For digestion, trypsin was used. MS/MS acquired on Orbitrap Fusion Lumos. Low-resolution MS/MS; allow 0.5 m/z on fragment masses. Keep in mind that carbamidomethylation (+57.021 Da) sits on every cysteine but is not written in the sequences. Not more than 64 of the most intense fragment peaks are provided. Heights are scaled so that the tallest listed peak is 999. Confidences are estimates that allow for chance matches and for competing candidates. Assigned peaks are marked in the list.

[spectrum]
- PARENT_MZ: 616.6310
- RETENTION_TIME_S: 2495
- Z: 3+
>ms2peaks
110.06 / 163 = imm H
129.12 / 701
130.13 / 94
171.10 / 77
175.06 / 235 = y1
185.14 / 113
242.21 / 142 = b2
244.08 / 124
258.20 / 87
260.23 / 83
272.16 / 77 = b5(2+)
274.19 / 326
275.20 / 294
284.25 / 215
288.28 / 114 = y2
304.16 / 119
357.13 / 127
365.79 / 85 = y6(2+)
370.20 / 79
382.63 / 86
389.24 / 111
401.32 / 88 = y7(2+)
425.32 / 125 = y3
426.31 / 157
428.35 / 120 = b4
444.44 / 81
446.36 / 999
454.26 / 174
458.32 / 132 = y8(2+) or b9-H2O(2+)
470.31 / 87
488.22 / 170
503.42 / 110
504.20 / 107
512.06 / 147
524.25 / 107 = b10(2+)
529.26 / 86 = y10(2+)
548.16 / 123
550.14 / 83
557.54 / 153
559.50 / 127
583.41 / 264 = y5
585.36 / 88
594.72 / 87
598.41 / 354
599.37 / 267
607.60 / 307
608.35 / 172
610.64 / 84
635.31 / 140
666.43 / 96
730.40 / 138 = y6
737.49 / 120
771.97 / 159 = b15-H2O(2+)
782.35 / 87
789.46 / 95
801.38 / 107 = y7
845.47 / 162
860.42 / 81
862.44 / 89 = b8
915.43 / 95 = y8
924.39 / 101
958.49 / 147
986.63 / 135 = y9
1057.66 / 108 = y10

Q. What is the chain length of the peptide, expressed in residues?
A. Residue count: 17.

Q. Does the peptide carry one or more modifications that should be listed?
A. Reportable modification: yes; oxidation on M6 and oxidation on M12.

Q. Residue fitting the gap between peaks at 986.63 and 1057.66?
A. The peaks are 71.03 apart, matching alanine (A) with residue mass 71.04.

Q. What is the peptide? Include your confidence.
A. LKGEDM(ox)TAANAM(ox)ASHLR
Certainty: 98%

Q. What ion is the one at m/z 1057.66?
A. m/z 1057.66 corresponds to y10, i.e. the last 10 residues (AANAMASHLR), charge 1+.

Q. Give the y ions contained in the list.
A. y1, y2, y3, y5, y6, y7, y8, y9 and y10.

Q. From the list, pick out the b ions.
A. b2, b4, b5, b8 and b10.

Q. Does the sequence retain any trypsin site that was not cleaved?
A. 1 left uncut: after K2.